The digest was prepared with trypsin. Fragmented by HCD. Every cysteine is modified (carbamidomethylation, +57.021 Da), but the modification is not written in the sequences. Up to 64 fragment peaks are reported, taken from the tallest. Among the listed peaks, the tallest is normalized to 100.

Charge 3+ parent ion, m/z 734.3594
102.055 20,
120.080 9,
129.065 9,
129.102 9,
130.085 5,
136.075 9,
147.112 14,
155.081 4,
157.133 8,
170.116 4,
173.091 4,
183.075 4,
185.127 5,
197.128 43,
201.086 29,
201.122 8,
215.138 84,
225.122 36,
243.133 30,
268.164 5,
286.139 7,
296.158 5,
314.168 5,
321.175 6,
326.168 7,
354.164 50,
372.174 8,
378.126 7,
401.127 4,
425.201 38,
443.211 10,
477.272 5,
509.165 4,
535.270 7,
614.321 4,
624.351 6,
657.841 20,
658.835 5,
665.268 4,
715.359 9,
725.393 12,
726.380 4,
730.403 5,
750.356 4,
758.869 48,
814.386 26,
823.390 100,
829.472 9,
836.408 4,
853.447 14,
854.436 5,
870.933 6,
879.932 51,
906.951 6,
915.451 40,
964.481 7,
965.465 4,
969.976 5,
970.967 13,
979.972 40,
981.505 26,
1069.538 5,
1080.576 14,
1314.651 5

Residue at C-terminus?
Lysine, K.

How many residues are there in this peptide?
Length: 19 residues.

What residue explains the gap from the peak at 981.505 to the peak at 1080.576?
The distance between the peaks is 99.071, which fits the residue mass of valine (V), 99.068.

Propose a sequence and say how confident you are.
EIEAIESDSFVQQTFRSSK
Est. probability: 99%

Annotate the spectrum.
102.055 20 a1,
120.080 9 imm F,
129.065 9 none,
129.102 9 y1-H2O,
130.085 5 y1-NH3,
136.075 9 none,
147.112 14 y1,
155.081 4 none,
157.133 8 AI-CO internal,
170.116 4 none,
173.091 4 EA-CO internal,
183.075 4 EA-H2O internal,
185.127 5 AI internal,
197.128 43 none,
201.086 29 EA internal,
201.122 8 none,
215.138 84 a2,
225.122 36 b2-H2O,
243.133 30 b2,
268.164 5 none,
286.139 7 none,
296.158 5 IEA-H2O internal,
314.168 5 IEA internal,
321.175 6 y3,
326.168 7 none,
354.164 50 b3-H2O,
372.174 8 b3,
378.126 7 none,
401.127 4 none,
425.201 38 b4-H2O,
443.211 10 b4,
477.272 5 y4,
509.165 4 none,
535.270 7 none,
614.321 4 y10^2,
624.351 6 none,
657.841 20 y11^2,
658.835 5 none,
665.268 4 none,
715.359 9 y12^2,
725.393 12 y6,
726.380 4 none,
730.403 5 none,
750.356 4 y13-NH3^2,
758.869 48 y13^2,
814.386 26 y14-H2O^2,
823.390 100 y14^2,
829.472 9 none,
836.408 4 none,
853.447 14 y7,
854.436 5 none,
870.933 6 y15-H2O^2,
879.932 51 y15^2,
906.951 6 none,
915.451 40 y16^2,
964.481 7 y8-NH3,
965.465 4 none,
969.976 5 none,
970.967 13 y17-H2O^2,
979.972 40 y17^2,
981.505 26 y8,
1069.538 5 none,
1080.576 14 y9,
1314.651 5 none

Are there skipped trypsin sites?
It contains 1, located after R16.